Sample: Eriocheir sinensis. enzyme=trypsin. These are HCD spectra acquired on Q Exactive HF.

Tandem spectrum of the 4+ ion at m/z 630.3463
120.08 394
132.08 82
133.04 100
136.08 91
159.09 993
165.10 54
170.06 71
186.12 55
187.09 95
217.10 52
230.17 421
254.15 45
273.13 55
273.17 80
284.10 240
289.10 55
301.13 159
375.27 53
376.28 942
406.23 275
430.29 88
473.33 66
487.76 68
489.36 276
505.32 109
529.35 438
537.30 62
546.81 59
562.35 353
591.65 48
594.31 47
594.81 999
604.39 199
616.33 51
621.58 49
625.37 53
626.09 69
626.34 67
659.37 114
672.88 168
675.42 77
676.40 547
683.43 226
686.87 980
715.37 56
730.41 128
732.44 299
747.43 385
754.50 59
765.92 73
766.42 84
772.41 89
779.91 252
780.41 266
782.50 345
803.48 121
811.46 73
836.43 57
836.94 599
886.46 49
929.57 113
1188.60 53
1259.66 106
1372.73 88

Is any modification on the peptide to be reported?
Yes. Reportable: a TMT 6/10/11-plex tag on the N-terminus, deamidation on N8 and a TMT 6/10/11-plex tag on K17.

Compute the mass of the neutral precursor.
It comes to 2517.356 Da, via (m/z − 1.00728) × 4.

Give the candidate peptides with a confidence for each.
{"[TMT6plex]-NVRPDYVN[Deamidated]AIWNVANWK[TMT6plex]": 0.99}

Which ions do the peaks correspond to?
376.28 y1 +K[TMT6plex], 562.35 y2 +W, 676.40 y3 +N, 747.43 y4 +A, 811.46 b5, 406.23 b5++, 487.76 b6++ +Y, 537.30 b7++ +V, 594.81 b8++ +N[Deamidated], 1259.66 b9 +A, 1372.73 b10 +I, 686.87 b10++, 779.91 b11++ +W, 836.94 b12++ +N, 273.17 y2-NH3++, 659.37 y3-NH3, 730.41 y4-NH3, 626.09 parent-NH3++++, 273.13 int(WN-CO), 301.13 int(WN), 136.08 Y immonium, 159.09 W immonium, 230.17 intact tag, 626.34 parent-NH3++++ isotope, 780.41 b11++ isotope